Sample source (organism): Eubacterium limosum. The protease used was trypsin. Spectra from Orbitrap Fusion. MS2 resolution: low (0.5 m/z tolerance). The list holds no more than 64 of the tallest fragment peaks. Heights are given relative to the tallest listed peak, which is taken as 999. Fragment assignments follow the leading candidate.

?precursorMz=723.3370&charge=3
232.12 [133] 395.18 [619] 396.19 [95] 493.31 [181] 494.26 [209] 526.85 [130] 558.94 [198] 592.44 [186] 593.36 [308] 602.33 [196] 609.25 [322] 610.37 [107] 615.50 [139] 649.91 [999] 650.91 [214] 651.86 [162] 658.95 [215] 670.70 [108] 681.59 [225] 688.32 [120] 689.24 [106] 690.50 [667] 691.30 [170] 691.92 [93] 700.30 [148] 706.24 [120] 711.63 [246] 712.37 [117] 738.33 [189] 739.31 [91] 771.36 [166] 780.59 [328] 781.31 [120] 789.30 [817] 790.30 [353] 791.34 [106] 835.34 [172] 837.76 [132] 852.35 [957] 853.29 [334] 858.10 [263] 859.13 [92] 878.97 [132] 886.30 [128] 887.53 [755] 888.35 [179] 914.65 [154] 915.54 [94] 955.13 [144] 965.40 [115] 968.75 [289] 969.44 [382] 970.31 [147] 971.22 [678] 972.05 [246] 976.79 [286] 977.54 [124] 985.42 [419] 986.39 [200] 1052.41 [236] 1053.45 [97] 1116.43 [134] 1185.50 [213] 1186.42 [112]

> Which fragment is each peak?
y2: 232.12
y3: 395.18
y3 isotope: 396.19
b10++: 493.31
y4: 494.26
y9++: 526.85
b11++: 558.94
y10++: 592.44
b12-H2O++: 593.36
b12++: 602.33
y5: 609.25
y5 isotope: 610.37
b13-H2O++: 649.91
b13++: 658.95
y12++: 690.50
b7-H2O: 700.30
y6: 738.33
y6 isotope: 739.31
b15-H2O++ or b8-H2O: 771.36
b15++: 780.59
b8: 789.30
b8 isotope: 790.30
y7-NH3: 835.34
b16++: 837.76
y7: 852.35
y7 isotope: 853.29
b9: 886.30
b17++: 887.53
y18++: 955.13
y8: 965.40
b10: 985.42
b10 isotope: 986.39
y9: 1052.41
y9 isotope: 1053.45
b11: 1116.43
b12-H2O: 1185.50
b12-H2O isotope: 1186.42

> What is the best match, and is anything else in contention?
  C[Carbamidomethyl]VGAC[Carbamidomethyl]GLAPVMSINEDVYGR, probability 0.99

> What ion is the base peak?
The ion observed at m/z 649.91 is b13-H2O++. It represents the first 13 residues (CVGACGLAPVMSI), charge 2+ after loss of water.

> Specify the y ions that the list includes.
y2, y3, y4, y5, y6, y7, y8, y9, y10, y12 and y18.

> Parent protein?
NADH-quinone oxidoreductase subunit E (B2M23_11915, A0AAC9QV83), residues 135 to 154; number of other genes with the same peptide: 1.